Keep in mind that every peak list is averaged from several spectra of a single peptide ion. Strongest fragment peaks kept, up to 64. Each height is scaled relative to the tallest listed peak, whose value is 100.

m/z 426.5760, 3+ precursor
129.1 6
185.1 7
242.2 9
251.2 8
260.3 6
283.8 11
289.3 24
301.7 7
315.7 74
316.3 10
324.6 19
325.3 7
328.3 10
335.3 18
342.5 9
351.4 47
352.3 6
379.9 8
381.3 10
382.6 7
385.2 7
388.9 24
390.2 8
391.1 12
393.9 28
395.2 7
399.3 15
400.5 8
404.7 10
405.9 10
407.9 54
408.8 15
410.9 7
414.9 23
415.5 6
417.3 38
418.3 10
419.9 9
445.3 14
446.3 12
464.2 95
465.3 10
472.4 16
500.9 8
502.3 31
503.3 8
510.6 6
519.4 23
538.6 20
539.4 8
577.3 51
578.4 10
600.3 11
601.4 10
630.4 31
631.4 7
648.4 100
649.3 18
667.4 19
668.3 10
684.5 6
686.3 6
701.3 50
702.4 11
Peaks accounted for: y1-18 at 129.1; b2 at 242.2; y5^2 at 289.3; b5^2 at 315.7; y6^2 at 324.6; y3 at 335.3; b6^2 at 351.4; y7^2 at 388.9; b7^2 at 407.9; y8^2 at 445.3; y4 at 464.2; y4 13C at 465.3; b8^2 at 472.4; b4 at 502.3; b4 13C at 503.3; y5 at 577.3; y5 13C at 578.4; b5 at 630.4; b5 13C at 631.4; y6 at 648.4; y6 13C at 649.3; b6 at 701.3; b6 13C at 702.4
Best candidate: KLM[+15.9949]LQALETSK
Assignment confidence: 99%
Lower-ranked matches: nothing close
PTMs: oxidation on M3; Chemical formula: C55H100N14O18S; From protein: UPF0039 protein C11D3.02c (SPAC11D3.02c, Q10081); Protein positions: 93-103; Species: Schizosaccharomyces pombe

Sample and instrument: This sample is of Schizosaccharomyces pombe origin. Ions fragmented via CID. MS2 resolution: low (0.5 m/z tolerance).